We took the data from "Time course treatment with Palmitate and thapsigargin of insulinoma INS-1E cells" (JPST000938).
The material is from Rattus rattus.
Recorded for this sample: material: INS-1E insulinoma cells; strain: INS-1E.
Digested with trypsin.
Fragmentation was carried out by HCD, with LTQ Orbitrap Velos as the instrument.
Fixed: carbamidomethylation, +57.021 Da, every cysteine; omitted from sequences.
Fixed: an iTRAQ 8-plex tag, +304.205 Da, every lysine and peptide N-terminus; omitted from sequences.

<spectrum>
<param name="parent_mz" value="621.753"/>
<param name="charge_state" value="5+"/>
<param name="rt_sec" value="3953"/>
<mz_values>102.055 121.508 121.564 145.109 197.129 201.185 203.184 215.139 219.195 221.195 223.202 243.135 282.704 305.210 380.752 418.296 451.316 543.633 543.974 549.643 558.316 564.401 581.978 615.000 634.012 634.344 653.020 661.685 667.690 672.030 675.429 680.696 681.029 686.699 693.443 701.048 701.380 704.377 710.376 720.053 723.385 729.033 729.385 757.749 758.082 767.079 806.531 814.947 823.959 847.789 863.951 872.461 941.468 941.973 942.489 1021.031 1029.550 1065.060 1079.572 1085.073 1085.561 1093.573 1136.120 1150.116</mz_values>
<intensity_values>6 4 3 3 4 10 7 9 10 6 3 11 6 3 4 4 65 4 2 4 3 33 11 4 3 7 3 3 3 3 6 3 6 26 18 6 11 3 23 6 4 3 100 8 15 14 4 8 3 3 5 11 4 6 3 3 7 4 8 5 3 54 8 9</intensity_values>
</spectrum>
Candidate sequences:
  IVSRPEELREDDVGTGAGLLEIK (99%)
Mods: only the fixed ones; Molecular formula: C121[13C]14H230N36[15N]2O44; Explained intensity: 73%; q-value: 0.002; Neutral mass: 3103.729 Da; Order taken from the database: V2-R4, P5-E7, L8-D11
Fragment matches: E immonium (102.055), internal-EL-CO (215.139), internal-EL (243.135), y(2) 2+ (282.704), intact tag (305.210), b(4) 2+ (380.752), b(1) (418.296), y(1) (451.316), b(11) 3+ (543.633), b(11) 3+ 13C (543.974), b(7) 2+ (558.316), y(2) (564.401), b(12) 3+ (581.978), b(13) 3+ (615.000), b(14) 3+ (634.012), b(15) 3+ (667.690), y(3)-H2O (675.429), b(16) 3+ (686.699), y(3) (693.443), b(17) 3+ (710.376), b(18) 3+ (729.385), b(19) 3+ (767.079), y(4) (806.531), b(11) 2+ (814.947), b(21) 3+ (847.789), b(12)-NH3 2+ (863.951), b(12) 2+ (872.461), b(16)-NH3 2+ (1021.031), b(16) 2+ (1029.550), b(17) 2+ (1065.060), b(18) 2+ (1093.573), b(19) 2+ (1150.116)